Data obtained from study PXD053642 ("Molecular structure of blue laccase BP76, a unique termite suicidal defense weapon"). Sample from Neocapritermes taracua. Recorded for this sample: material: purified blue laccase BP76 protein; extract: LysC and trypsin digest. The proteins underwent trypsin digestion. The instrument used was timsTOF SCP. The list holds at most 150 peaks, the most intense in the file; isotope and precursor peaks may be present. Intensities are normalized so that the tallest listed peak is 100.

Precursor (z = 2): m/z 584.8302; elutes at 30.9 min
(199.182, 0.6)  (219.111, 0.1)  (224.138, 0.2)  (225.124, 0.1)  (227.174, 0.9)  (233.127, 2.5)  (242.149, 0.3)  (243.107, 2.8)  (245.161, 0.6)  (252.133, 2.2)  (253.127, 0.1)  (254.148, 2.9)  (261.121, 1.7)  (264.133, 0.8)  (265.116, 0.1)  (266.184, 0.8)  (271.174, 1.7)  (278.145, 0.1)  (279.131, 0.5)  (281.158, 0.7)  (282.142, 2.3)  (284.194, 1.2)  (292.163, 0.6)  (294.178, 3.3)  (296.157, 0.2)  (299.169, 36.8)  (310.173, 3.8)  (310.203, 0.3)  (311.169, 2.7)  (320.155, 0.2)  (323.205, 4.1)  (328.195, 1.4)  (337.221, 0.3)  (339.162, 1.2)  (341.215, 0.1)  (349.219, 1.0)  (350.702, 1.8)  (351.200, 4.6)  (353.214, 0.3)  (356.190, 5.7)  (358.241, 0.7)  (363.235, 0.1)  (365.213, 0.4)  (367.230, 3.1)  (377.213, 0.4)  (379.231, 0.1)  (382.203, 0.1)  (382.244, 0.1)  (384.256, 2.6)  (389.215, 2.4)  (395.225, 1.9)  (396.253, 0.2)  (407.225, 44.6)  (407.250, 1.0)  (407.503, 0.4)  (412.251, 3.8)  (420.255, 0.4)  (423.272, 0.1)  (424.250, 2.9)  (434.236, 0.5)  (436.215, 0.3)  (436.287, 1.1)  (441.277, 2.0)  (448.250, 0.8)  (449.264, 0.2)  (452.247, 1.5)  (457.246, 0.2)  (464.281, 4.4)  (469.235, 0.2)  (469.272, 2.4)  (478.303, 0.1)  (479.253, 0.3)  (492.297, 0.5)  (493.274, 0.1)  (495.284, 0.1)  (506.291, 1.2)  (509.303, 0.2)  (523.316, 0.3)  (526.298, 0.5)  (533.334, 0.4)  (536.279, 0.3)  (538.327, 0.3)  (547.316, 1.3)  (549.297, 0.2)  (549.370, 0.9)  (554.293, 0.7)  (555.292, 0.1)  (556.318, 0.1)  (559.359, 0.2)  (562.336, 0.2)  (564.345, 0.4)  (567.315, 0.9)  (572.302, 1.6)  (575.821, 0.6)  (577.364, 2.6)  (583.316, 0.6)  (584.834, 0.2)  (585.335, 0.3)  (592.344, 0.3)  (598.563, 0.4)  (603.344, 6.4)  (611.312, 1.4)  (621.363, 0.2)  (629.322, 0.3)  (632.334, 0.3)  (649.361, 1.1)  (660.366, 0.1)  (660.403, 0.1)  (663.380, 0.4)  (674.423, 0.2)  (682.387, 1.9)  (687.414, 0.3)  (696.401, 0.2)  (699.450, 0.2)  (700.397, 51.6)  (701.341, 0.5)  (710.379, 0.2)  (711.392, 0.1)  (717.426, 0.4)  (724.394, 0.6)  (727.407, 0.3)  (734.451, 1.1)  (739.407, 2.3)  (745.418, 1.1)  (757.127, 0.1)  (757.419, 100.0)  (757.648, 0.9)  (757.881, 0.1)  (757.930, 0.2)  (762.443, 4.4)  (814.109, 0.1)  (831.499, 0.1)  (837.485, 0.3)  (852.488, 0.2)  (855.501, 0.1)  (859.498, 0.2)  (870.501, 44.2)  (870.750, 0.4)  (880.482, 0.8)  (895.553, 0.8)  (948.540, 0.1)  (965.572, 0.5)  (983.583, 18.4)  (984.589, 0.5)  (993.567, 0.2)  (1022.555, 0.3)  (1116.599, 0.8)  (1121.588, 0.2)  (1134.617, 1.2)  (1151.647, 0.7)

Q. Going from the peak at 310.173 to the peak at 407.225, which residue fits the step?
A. The residue mass of proline (P) is 97.053, which matches the gap of 97.052.

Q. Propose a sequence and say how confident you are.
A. GQLIGPPVPYK (confidence 99%)

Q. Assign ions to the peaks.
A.
- y2, 310.173
- y3, 407.225
- y4, 506.291
- y5, 603.344
- y6, 700.397
- y6^2, 350.702
- y7, 757.419
- y8, 870.501
- y9, 983.583
- y9^2, 492.297
- y10^2, 556.318
- b3, 299.169
- b4, 412.251
- b5, 469.272
- b7, 663.380
- b8, 762.443
- b9, 859.498
- b10, 1022.555
- y2-H2O, 292.163
- y3-H2O, 389.215
- b3-H2O, 281.158
- b3-NH3, 282.142
- b4-NH3, 395.225
- b5-NH3, 452.247
- b6-NH3, 549.297
- b8-NH3, 745.418
- a3, 271.174
- a4, 384.256
- a5, 441.277
- a8, 734.451
- a9, 831.499
- prec^2, 584.834
- internal-LI, 227.174
- internal-PY-CO, 233.127
- internal-QL, 242.149
- internal-GPP, 252.133
- internal-PY, 261.121
- internal-LIG, 284.194
- internal-PPV, 294.178
- internal-GPPV, 351.200
- internal-IGPP, 365.213
- internal-PPVPY, 554.293
- internal-PPVPY+i, 555.292
- y9+i, 984.589

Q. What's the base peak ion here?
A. m/z 757.419 is due to y7, that is, the last 7 residues (GPPVPYK), charge 1+.

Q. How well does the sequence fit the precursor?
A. Theory gives m/z 584.8399; the error is then -16.5 ppm.